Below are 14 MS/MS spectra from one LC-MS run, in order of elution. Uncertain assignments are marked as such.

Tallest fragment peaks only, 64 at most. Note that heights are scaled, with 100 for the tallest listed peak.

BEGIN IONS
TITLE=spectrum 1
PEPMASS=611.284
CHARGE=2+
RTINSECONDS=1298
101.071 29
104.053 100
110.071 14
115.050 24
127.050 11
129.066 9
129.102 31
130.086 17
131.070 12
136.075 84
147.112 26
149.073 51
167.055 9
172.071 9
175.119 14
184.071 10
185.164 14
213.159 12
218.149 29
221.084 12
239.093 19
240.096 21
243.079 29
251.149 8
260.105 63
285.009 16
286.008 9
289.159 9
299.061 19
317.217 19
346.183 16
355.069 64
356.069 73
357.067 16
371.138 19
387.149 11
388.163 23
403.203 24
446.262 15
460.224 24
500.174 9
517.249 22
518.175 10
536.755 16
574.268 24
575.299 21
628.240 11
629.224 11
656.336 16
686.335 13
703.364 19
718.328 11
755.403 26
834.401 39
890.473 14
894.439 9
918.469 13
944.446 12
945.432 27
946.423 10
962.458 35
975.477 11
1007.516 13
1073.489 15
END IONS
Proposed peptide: MQQMQEEVAK 99%
Labelled peaks: imm(Q) = 101.071, imm(M) = 104.053, y1-18 = 129.102, y1-17 = 130.086, y1 = 147.112, y2 = 218.149, b2-17 = 243.079, b2 = 260.105, y3 = 317.217, b3-17 = 371.138, internal QEE = 387.149, b3 = 388.163, y4 = 446.262, y9-18(2+) = 536.755, y5 = 575.299, y6-17 = 686.335, y6 = 703.364, y7 = 834.401, y8-18 = 944.446, y8-17 = 945.432, y8 = 962.458, y9-17 = 1073.489

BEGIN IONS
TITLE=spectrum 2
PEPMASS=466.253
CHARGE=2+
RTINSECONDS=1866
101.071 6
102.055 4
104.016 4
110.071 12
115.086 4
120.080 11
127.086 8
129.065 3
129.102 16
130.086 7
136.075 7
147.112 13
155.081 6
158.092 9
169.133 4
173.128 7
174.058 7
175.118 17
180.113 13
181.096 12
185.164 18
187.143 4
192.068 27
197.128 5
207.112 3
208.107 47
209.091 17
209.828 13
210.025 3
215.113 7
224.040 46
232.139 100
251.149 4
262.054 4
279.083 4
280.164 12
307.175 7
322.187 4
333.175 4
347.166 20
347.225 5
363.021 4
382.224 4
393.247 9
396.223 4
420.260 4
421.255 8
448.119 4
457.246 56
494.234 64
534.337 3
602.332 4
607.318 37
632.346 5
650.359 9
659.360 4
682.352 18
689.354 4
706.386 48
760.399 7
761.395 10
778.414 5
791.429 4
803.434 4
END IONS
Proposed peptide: QPVIFDGR 99%
Labelled peaks: a1 = 101.071, imm(F) = 120.080, y1-17 = 158.092, internal PV-28 = 169.133, y1 = 175.118, internal PV = 197.128, b2-18 = 208.107, b2-17 = 209.091, y2-17 = 215.113, y2 = 232.139, b3-18 = 307.175, y3 = 347.166, b4-18 = 420.260, p-18(2+) = 457.246, y4 = 494.234, y5 = 607.318, b6-18 = 682.352, y6-17 = 689.354, y6 = 706.386, y7 = 803.434

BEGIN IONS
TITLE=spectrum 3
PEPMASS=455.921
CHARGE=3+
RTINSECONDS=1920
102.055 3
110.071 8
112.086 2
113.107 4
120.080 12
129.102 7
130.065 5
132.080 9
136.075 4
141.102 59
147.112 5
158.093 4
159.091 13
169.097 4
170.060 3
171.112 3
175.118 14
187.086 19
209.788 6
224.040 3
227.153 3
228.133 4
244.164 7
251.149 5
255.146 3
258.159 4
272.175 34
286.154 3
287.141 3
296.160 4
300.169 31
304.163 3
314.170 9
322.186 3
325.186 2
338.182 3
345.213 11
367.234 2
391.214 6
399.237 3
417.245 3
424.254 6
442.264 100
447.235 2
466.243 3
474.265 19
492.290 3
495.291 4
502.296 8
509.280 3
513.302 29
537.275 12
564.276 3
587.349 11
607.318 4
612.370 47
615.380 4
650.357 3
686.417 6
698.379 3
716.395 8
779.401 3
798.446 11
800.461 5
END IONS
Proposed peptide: LHSQAIELGLER 99%
Labelled peaks: imm(E) = 102.055, imm(H) = 110.071, imm(R-17) = 112.086, y1-17 = 158.093, y1 = 175.118, b2 = 251.149, y2-18 = 286.154, y2 = 304.163, b3 = 338.182, y3-18 = 399.237, y3 = 417.245, b4 = 466.243, y4 = 474.265, a5 = 509.280, b5 = 537.275, y5 = 587.349, b6 = 650.357, y6-18 = 698.379, y6 = 716.395, b7 = 779.401
Apparently also in the isolation window: LWVAPPTK [z=2] - y1 = 147.112, b2 = 300.169, y3 = 345.213, y4 = 442.264, y5 = 513.302, y6 = 612.370, y7 = 798.446

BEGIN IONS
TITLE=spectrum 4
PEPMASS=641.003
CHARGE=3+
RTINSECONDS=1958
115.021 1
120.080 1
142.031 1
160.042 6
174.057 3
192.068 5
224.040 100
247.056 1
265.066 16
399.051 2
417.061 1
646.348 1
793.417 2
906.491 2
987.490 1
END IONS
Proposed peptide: FRNPQEGSVIFDDKIR 60%
Labelled peaks: imm(F) = 120.080, y5 = 646.348, y6 = 793.417, y7 = 906.491

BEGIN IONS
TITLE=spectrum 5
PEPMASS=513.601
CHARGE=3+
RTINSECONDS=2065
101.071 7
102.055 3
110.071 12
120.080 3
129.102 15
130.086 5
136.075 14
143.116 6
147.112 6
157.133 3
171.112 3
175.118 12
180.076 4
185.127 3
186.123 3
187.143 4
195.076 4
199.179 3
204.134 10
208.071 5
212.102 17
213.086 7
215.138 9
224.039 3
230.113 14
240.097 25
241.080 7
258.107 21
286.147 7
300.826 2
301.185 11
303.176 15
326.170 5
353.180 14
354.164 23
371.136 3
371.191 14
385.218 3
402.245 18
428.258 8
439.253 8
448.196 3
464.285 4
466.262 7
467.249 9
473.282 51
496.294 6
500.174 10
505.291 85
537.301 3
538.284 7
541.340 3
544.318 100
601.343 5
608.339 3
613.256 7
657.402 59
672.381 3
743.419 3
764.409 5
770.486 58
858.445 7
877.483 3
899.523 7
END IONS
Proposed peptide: KDSTTELYHFIGK 90%
Labelled peaks: imm(E) = 102.055, imm(H) = 110.071, imm(F) = 120.080, y1-18 = 129.102, y1-17 = 130.086, imm(Y) = 136.075, y1 = 147.112, y2-18 = 186.123, y2 = 204.134, y7(2+) = 439.253, y4 = 464.285, y5 = 601.343, y6 = 764.409, y7 = 877.483
Apparently also in the isolation window: QELLAAVGAR [z=2] - y1 = 175.118, b2 = 258.107, y3 = 303.176, b3 = 371.191, y4 = 402.245, y5 = 473.282, y6 = 544.318, y7 = 657.402, y8 = 770.486, y9 = 899.523

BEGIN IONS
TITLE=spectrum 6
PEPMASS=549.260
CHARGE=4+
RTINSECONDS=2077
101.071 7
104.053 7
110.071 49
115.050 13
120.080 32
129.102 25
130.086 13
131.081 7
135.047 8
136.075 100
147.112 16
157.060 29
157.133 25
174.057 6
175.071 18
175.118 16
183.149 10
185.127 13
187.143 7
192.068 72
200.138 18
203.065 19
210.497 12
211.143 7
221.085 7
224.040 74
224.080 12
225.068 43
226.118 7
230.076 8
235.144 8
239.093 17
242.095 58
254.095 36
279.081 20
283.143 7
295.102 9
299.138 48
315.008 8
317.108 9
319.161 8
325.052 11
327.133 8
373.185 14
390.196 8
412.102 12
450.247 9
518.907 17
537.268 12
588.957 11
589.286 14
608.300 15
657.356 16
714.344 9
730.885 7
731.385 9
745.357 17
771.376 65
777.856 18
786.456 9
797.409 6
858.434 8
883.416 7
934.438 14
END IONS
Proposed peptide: SDNLPLHENGMQIHAFAGDK 90%
Labelled peaks: imm(Q) = 101.071, imm(M) = 104.053, imm(H) = 110.071, imm(F) = 120.080, y1-18 = 129.102, y1-17 = 130.086, y1 = 147.112, a2 = 175.071, b2 = 203.065, b3 = 317.108, y3 = 319.161, y7(2+) = 373.185, y4 = 390.196, internal QIHA = 450.247, y14(3+) = 518.907, y5 = 537.268, y16(3+) = 588.957, y16(3+) M+1 = 589.286, y6 = 608.300, y7 = 745.357, y14(2+) = 777.856, y8 = 858.434

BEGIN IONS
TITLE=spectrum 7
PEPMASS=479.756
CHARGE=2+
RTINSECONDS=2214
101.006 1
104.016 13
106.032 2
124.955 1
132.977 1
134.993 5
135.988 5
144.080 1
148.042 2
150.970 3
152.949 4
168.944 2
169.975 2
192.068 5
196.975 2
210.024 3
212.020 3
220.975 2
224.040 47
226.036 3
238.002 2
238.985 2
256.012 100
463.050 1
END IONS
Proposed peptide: [-17.0265]-QALTMAVNK 60%
Labelled peaks: nothing assigned

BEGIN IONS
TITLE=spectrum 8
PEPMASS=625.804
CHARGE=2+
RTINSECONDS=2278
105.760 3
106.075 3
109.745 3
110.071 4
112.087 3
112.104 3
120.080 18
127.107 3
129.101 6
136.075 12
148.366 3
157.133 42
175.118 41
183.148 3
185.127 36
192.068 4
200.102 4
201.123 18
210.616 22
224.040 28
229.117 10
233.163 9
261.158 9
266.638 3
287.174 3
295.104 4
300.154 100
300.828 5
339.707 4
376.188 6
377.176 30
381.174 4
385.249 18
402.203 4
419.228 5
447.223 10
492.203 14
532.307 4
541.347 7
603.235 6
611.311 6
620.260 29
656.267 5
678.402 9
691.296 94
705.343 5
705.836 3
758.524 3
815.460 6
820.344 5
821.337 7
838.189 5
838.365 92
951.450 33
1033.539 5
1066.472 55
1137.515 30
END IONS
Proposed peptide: IADLFAQDSDR 99%
Labelled peaks: imm(R-17) = 112.087, imm(F) = 120.080, a2 = 157.133, y1 = 175.118, b2 = 185.127, internal AQ = 200.102, internal DL-28 = 201.123, internal DL = 229.117, internal LF-28 = 233.163, internal LF = 261.158, b3 = 300.154, y3 = 377.176, internal ADLF = 447.223, y4 = 492.203, y5-17 = 603.235, y5 = 620.260, y6 = 691.296, y7-17 = 821.337, y7 = 838.365, y8 = 951.450, y9 = 1066.472, y10 = 1137.515

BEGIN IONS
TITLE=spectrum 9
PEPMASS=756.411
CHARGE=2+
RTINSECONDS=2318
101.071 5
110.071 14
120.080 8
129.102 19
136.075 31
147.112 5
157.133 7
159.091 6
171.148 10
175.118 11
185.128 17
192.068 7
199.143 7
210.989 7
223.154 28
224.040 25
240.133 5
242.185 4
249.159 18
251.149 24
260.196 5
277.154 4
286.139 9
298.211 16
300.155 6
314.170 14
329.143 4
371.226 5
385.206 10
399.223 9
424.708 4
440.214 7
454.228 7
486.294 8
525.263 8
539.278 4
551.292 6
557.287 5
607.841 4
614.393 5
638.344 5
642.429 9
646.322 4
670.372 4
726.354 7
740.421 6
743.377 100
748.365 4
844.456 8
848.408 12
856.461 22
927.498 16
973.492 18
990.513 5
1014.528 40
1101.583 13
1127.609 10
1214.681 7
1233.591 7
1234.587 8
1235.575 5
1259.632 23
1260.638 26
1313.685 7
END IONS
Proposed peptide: VVDALSALPGANQTR 99%
Labelled peaks: imm(Q) = 101.071, a2 = 171.148, y1 = 175.118, b2 = 199.143, internal VDA = 286.139, internal DAL = 300.155, b3 = 314.170, b4 = 385.206, internal VDAL = 399.223, b7-18 = 638.344, y6 = 646.322, y7-17 = 726.354, y7 = 743.377, y8 = 856.461, y9 = 927.498, y10 = 1014.528, y11 = 1127.609, y13 = 1313.685
Apparently also in the isolation window: ALLLKEDDIVINR [z=2] - b2 = 185.128, b3 = 298.211, y5 = 614.393, y8 = 973.492, y9 = 1101.583

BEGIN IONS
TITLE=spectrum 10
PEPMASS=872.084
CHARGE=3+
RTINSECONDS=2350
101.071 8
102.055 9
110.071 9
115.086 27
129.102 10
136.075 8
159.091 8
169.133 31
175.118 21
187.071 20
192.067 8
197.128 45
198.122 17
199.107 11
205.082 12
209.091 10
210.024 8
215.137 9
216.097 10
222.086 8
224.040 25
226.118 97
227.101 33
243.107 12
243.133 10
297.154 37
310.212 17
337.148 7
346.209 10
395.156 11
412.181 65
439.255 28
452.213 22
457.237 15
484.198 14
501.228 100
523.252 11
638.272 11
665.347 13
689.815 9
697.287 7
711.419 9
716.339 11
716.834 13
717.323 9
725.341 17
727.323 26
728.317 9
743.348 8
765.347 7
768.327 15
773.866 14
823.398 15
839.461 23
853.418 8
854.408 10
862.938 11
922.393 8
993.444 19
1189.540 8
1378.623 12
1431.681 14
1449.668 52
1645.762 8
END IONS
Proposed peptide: LTNQPQPHFDEAAPVIEPEPQADA 90%
Labelled peaks: imm(Q) = 101.071, imm(E) = 102.055, imm(H) = 110.071, y2-18 = 187.071, b2-18 = 197.128, y2 = 205.082, b2 = 215.137, internal PQA = 297.154, internal PVI = 310.212, internal PQAD = 412.181, internal PVIE = 439.255, internal PEPQ = 452.213, b4 = 457.237, y5-17 = 484.198, y5 = 501.228, internal PEPQA = 523.252, internal PEPQAD = 638.272, internal PVIEPE = 665.347, b12(2+) = 689.815, internal PHFDEA = 697.287, b13-18(2+) = 716.339, b13-17(2+) = 716.834, b13(2+) = 725.341, y7 = 727.323, b14-17(2+) = 765.347, b14(2+) = 773.866, b15(2+) = 823.398, b12 = 1378.623, b13 = 1449.668

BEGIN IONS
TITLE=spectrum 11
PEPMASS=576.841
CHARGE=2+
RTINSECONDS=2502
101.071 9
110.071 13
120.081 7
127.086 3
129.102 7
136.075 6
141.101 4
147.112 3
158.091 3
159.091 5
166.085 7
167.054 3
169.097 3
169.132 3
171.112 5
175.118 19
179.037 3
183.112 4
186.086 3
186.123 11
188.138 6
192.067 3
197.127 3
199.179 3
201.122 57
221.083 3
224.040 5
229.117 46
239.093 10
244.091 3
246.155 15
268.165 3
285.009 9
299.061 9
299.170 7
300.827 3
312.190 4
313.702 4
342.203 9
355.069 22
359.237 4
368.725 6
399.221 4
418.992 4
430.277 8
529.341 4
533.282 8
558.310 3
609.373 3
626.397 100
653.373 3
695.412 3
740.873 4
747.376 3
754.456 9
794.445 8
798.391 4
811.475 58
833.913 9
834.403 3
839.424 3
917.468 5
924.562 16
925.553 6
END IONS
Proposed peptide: DLLGQPVALAR 99%
Labelled peaks: imm(Q) = 101.071, y1-17 = 158.091, internal PV-28 = 169.132, internal LG = 171.112, y1 = 175.118, internal GQ = 186.086, internal PV = 197.127, a2 = 201.122, b2 = 229.117, y2 = 246.155, internal PVA = 268.165, internal LGQ = 299.170, y6(2+) = 313.702, b3 = 342.203, y3 = 359.237, b4 = 399.221, y4 = 430.277, y5 = 529.341, y6-17 = 609.373, y6 = 626.397, y7 = 754.456, b8 = 794.445, y8 = 811.475, y9 = 924.562

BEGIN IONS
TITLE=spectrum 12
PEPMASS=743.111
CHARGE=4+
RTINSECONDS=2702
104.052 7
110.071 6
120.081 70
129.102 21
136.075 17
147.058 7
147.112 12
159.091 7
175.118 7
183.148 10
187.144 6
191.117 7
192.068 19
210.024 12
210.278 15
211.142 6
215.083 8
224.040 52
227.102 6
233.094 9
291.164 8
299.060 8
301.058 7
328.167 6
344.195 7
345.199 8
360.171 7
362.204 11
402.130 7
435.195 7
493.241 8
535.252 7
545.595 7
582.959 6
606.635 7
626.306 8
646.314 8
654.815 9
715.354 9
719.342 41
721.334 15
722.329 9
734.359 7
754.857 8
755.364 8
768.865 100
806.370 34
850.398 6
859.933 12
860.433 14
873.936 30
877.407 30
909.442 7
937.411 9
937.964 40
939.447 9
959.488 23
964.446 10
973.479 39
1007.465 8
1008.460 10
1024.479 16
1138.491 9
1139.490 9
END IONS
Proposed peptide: YRDERYPLQSPMPLAGAFASPEMASGK 99%
Labelled peaks: imm(M) = 104.052, imm(F) = 120.081, y1-18 = 129.102, imm(Y) = 136.075, y1 = 147.112, internal PL-28 = 183.148, internal PL = 211.142, internal PE = 227.102, y3 = 291.164, y4-18 = 344.195, y7(2+) = 360.171, y4 = 362.204, b3 = 435.195, y5 = 493.241, b14(3+) = 582.959, b15(3+) = 606.635, b10-17(2+) = 646.314, b10(2+) = 654.815, y7 = 719.342, b12(2+) = 768.865, y8 = 806.370, b14(2+) = 873.936, y9 = 877.407, b15(2+) = 909.442, b16(2+) = 937.964, b17(2+) = 973.479, y10-17 = 1007.465, y10 = 1024.479

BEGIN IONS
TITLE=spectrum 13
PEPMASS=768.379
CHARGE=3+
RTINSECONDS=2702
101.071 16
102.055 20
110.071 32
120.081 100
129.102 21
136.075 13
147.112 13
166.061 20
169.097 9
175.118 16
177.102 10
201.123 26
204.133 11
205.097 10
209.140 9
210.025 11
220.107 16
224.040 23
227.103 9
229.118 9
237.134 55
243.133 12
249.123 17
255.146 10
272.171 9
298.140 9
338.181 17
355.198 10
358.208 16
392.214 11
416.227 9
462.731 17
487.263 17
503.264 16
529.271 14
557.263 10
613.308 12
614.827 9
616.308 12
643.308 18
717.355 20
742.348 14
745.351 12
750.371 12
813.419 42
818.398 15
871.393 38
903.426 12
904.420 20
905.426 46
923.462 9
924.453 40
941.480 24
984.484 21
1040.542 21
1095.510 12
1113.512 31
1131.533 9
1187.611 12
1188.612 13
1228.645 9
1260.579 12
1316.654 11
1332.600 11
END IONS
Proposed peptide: EFNPSGIILSGGPESTTEAGSPR 99%
Labelled peaks: a1 = 102.055, imm(F) = 120.081, y1 = 175.118, a2 = 249.123, y2-17 = 255.146, y2 = 272.171, internal PSGI = 355.198, y4 = 416.227, y5 = 487.263, y11-18(2+) = 557.263, y6 = 616.308, y7 = 717.355, b7 = 745.351, y8 = 818.398, y9 = 905.426, b10-18 = 1040.542, y11-18 = 1113.512, y11 = 1131.533, y14 = 1332.600

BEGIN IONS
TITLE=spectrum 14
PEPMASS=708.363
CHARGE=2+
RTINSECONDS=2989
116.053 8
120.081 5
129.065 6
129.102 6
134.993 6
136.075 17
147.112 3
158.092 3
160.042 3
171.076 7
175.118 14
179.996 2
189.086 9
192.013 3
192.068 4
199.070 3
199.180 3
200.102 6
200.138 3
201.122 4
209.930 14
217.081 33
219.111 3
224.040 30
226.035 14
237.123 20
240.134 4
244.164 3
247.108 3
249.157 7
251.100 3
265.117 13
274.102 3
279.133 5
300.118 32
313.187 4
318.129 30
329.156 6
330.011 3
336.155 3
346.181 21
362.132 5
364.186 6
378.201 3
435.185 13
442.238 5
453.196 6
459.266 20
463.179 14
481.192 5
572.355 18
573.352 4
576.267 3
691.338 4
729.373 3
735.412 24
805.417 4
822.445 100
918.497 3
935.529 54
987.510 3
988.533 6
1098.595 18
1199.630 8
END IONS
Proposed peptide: TDTYISYLIGNR 99%
Labelled peaks: imm(Y) = 136.075, y1-17 = 158.092, y1 = 175.118, a2 = 189.086, b2-18 = 199.070, internal IS = 201.122, b2 = 217.081, internal TY-28 = 237.123, internal TY-18 = 247.108, internal SY = 251.100, internal TY = 265.117, b3-18 = 300.118, b3 = 318.129, y3-17 = 329.156, y3 = 346.181, internal YIS = 364.186, internal TYI = 378.201, y4-17 = 442.238, a4 = 453.196, y4 = 459.266, b4-18 = 463.179, b4 = 481.192, y5 = 572.355, b5-18 = 576.267, y6 = 735.412, y7-17 = 805.417, y7 = 822.445, y8-17 = 918.497, y8 = 935.529, y9 = 1098.595, y10 = 1199.630

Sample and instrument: The peptides result from digestion with trypsin. Instrument of acquisition: Q Exactive HF.